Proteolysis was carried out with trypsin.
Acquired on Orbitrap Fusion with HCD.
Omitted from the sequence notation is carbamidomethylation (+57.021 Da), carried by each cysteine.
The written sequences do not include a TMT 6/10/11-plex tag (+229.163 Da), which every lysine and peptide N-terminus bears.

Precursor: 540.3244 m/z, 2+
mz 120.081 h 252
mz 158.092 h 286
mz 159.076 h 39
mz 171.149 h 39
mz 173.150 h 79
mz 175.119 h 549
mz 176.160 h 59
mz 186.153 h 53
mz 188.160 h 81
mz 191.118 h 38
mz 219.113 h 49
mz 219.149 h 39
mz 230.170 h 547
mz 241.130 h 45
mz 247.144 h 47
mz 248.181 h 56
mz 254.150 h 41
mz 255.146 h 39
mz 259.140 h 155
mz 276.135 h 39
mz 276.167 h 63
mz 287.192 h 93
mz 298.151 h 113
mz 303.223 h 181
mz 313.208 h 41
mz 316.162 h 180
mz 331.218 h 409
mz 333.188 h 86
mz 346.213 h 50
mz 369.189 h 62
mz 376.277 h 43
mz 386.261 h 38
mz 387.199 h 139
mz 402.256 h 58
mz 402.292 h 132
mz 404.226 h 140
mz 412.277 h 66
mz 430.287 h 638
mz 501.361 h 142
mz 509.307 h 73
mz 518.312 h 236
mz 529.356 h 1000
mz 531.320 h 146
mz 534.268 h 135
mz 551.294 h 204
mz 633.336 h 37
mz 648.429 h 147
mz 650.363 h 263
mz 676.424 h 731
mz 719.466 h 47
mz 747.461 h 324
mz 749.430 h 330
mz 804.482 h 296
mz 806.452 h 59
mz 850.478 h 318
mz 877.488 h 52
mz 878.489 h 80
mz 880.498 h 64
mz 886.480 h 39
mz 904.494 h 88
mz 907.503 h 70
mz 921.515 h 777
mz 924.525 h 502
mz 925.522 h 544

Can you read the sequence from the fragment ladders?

The precursor ion (m/z 540.3244, charge 2+) has a neutral mass of 1078.634 Da.

y series, reading in from the C-terminus, initial value water plus a proton (19.018):
y1 175.119: +156.101 = R
y2 276.167: +101.048 = T
y3 333.188: +57.021 = G
y4 404.226: +71.038 = A
y5 551.294: +147.068 = F
y6 650.363: +99.069 = V
y7 749.430: +99.067 = V
What remains between the final y ion and the whole peptide (MH+)? 330.21 = T with the terminal +229.16

b ladder as read from the N-terminus, with a proton (1.007) as the base:
b1 331.218: +330.211 = T with the terminal +229.16
b2 430.287: +99.069 = V
b3 529.356: +99.069 = V
b4 676.424: +147.068 = F
b5 747.461: +71.037 = A
b6 804.482: +57.021 = G
Final b -> MH+ less water: 257.15 = a gap consistent with R + T

The matching peptide is TVVFAGTR; 1078.634 Da is its calculated mass.

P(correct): 99%
Fragment ions:
175.119	y1
276.167	y2
333.188	y3
404.226	y4
551.294	y5
650.363	y6
749.430	y7
331.218	b1
430.287	b2
529.356	b3
676.424	b4
747.461	b5
804.482	b6
158.092	y1-NH3
259.140	y2-NH3
316.162	y3-NH3
387.199	y4-NH3
534.268	y5-NH3
633.336	y6-NH3
412.277	b2-H2O
303.223	a1
402.292	a2
501.361	a3
648.429	a4
719.466	a5
531.320	p-H2O 2+
159.076	GT internal
191.118	FA-CO internal
219.113	FA internal
219.149	VF-CO internal
247.144	VF internal
276.135	FAG internal
346.213	VVF internal
120.081	imm F
230.170	cleaved tag